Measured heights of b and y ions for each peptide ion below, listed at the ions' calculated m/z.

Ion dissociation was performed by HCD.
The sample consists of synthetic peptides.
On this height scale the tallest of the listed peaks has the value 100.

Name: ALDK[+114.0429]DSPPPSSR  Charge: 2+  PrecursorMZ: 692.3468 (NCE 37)
175.119 , 7 <y1>
185.128 , 6 <b2>
262.151 , 3 <y2>
300.155 , 3 <b3>
320.674 , 2 <y6 2+>
349.183 , 4 <y3>
446.236 , 21 <y4>
542.293 , 2 <b4>
542.773 , 2 <y9 2+>
543.289 , 39 <y5>
600.286 , 2 <y10 2+>
640.341 , 100 <y6>
727.373 , 69 <y7>
744.352 , 1 <b6>
842.400 , 52 <y8>
1084.538 , 6 <y9>
1199.565 , 8 <y10>

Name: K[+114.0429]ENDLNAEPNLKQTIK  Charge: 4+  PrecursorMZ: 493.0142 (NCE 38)
147.113 , 26 <y1>
260.197 , 8 <y2>
301.132 , 4 <b4 2+>
361.245 , 7 <y3>
372.188 , 22 <b2>
422.766 , 6 <y7 2+>
471.293 , 100 <y8 2+>
486.231 , 16 <b3>
489.303 , 16 <y4>
535.814 , 2 <y9 2+>
571.332 , 6 <y10 2+>
601.258 , 92 <b4>
617.398 , 21 <y5>
628.354 , 9 <y11 2+>
714.342 , 12 <b5>
730.482 , 16 <y6>
828.385 , 2 <b6>
844.525 , 16 <y7>
941.578 , 66 <y8>
1070.620 , 4 <y9>

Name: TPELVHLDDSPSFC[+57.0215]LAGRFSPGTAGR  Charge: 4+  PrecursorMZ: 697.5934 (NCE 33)
175.119 , 15 <y1>
199.108 , 31 <b2>
279.653 , 6 <y6 2+>
303.178 , 4 <y3>
328.150 , 13 <b3>
339.184 , 6 <b6 2+>
441.234 , 9 <b4>
453.240 , 5 <b8 2+>
461.247 , 14 <y5>
503.265 , 18 <y10 2+>
510.753 , 12 <b9 2+>
538.783 , 51 <y11 2+>
554.269 , 8 <b10 2+>
558.299 , 24 <y6>
560.947 , 21 <y16 3+>
595.325 , 68 <y12 2+>
645.331 , 10 <y7>
675.341 , 91 <y13 2+>
677.362 , 12 <b6>
744.025 , 5 <b20 3+>
748.875 , 64 <y14 2+>
750.024 , 18 <y21 3+>
783.046 , 6 <y22 3+>
790.446 , 7 <b7>
792.400 , 100 <y8>
840.917 , 71 <y16 2+>
863.755 , 12 <y24 3+>
884.433 , 49 <y17 2+>
896.106 , 13 <y25 3+>
941.947 , 26 <y18 2+>
999.460 , 43 <y19 2+>
1020.500 , 7 <b9>
1056.002 , 21 <y20 2+>
1107.532 , 17 <b10>
1124.532 , 17 <y21 2+>

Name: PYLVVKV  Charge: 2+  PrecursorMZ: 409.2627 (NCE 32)
118.086 , 15 <y1>
246.181 , 95 <y2>
261.123 , 100 <b2>
345.250 , 41 <y3>
374.207 , 98 <b3>
444.318 , 14 <y4>
473.276 , 49 <b4>
557.402 , 30 <y5>
572.344 , 8 <b5>
720.465 , 20 <y6>